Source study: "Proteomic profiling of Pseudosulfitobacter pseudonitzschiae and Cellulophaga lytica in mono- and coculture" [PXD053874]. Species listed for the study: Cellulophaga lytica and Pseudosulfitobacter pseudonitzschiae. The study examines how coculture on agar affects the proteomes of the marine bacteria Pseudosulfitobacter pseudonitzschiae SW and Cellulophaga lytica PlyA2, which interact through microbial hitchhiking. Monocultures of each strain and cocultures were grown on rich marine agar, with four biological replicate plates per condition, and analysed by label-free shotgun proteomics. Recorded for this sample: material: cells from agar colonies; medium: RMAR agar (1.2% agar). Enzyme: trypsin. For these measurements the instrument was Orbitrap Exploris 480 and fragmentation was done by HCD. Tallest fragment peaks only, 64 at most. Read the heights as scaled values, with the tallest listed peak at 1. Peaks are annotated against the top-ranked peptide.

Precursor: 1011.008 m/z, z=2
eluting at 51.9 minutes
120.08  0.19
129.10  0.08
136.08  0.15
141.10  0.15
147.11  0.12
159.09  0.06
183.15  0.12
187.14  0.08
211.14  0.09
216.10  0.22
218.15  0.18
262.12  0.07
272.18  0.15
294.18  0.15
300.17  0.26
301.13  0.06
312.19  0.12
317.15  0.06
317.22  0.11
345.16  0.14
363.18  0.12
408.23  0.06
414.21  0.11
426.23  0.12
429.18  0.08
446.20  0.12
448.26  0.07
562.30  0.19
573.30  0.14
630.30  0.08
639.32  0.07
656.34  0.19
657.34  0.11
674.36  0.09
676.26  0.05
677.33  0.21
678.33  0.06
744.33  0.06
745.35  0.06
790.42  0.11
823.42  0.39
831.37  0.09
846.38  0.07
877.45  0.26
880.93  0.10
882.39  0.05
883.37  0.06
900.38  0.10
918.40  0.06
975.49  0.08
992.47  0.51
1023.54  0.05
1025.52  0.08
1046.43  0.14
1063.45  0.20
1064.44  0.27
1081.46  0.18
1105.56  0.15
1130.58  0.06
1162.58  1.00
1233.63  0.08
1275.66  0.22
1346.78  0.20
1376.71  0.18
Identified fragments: 147.11: y1; 363.18: y3; 1025.52: y9; 1162.58: y10; 1233.63: y11; 823.42: y15++; 880.93: y16++; 129.10: y1-H2O; 120.08: Imm-F
Candidates, best first:
1. FLDPTDVAHMASFLISEK (very likely)
Molecular formula: C92H141N21O28S; Backbone bonds with an ion: 7 of 17; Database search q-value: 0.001; Species: Cellulophaga lytica; Measured neutral mass: 2020.001 Da; Order taken from the database: F1-L2, P4-V7, M10-I15, S16-E17
Likely co-fragmented peptide: IWNTDNSSYPITNFTIGIDSIDNMVAK (3+, m/z 1010.49): 218.15: y2; 300.17: b2; 317.22: y3; 414.21: b3; 448.26: y4; 562.30: y5; 744.33: b6; 877.45: y8; 992.47: y9; 1081.46: b9; 1275.66: y12; 1376.71: y13